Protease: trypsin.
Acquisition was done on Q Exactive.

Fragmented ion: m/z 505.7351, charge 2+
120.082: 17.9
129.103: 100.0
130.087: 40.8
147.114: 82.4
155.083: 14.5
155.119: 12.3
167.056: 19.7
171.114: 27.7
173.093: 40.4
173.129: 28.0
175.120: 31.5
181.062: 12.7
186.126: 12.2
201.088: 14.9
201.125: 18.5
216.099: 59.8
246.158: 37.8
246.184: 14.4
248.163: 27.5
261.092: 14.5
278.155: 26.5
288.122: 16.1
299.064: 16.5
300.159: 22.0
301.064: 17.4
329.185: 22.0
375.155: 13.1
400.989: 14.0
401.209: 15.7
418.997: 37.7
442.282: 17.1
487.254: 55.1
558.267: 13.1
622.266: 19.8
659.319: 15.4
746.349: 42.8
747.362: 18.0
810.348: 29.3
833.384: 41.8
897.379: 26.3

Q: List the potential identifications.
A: LSSTNM[+15.9949]DAR (secure, 99%)

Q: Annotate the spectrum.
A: 746.349 [y7-CH4SO], 833.384 [y8-CH4SO], 246.158 [y2], 175.120 [y1], 810.348 [y7], 173.129 [a2], 897.379 [y8], 622.266 [y5], 201.125 [b2], 659.319 [y6-CH4SO], 558.267 [y5-CH4SO]

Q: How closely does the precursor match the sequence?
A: Error in ppm: +5.7 (calculated m/z 505.7322).

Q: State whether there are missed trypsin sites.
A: The peptide contains none.

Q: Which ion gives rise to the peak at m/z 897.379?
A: Ion y8 is the peak at m/z 897.379: the last 8 residues (SSTNMDAR), charge 1+.

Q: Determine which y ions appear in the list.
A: y1, y2, y5, y7 and y8.